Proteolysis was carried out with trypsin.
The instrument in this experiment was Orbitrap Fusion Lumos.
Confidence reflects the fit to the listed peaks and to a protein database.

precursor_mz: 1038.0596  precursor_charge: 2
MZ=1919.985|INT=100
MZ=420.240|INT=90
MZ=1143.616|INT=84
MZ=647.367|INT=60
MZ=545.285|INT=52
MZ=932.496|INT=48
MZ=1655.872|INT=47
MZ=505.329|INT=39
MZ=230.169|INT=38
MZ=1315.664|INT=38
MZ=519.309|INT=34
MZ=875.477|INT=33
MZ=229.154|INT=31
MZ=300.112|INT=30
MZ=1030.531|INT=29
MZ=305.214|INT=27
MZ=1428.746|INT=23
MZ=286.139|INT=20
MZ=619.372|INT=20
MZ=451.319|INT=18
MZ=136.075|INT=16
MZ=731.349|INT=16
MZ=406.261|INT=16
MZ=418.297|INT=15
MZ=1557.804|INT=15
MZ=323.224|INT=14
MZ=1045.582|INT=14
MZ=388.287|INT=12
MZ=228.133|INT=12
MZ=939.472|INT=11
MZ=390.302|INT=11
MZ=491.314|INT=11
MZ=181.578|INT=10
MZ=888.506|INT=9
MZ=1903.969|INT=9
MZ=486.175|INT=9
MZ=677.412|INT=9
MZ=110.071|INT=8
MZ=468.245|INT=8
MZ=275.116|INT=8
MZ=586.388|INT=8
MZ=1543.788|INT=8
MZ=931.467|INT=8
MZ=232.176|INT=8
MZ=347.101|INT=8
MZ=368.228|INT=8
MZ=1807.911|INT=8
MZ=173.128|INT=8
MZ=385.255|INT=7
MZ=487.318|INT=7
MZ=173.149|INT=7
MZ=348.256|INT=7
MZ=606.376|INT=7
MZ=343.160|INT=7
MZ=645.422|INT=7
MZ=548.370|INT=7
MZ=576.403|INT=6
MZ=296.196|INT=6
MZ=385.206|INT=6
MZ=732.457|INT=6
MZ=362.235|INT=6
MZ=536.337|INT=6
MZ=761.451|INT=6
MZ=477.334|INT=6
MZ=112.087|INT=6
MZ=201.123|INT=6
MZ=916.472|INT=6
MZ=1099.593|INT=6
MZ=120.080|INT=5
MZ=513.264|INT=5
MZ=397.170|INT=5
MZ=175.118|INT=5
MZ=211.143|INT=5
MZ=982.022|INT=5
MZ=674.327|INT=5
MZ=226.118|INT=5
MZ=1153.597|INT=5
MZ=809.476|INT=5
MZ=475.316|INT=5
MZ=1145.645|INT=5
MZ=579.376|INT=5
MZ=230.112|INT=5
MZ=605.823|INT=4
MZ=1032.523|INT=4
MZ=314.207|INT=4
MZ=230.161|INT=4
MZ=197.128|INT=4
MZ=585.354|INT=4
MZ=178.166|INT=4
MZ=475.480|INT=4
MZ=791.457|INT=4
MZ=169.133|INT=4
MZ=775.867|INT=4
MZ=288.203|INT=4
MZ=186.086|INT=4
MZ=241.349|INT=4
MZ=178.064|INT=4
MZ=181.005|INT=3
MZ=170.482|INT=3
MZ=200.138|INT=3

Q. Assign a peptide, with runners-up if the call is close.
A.
1) (tmtpro)-DVQIGDIVTVGEC(cam)RPL, 99%

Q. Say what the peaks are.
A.
- 420.240: b1
- 1143.616: y10
- 647.367: b3
- 545.285: y4
- 932.496: b6
- 1655.872: y15
- 1315.664: y12
- 519.309: b2
- 229.154: y2
- 1030.531: y9
- 305.214: cleaved tag
- 1428.746: y13
- 286.139: internal IGD
- 619.372: a3
- 731.349: y6
- 1045.582: b7
- 228.133: internal VQ
- 491.314: a2
- 931.467: y8
- 347.101: internal GEC(cam)
- 368.228: y3-17
- 173.128: internal VT-28
- 385.255: y3
- 296.196: internal IVT-18
- 385.206: internal GDIV
- 112.087: Imm-R-17
- 201.123: internal VT
- 211.143: y2-18
- 674.327: y5
- 314.207: internal IVT
- 200.138: internal VQ-28

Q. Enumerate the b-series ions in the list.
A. b1, b2, b3, b6 and b7.

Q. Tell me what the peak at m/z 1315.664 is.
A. At m/z 1315.664: y12, corresponding to the last 12 residues (GDIVTVGECRPL), charge 1+.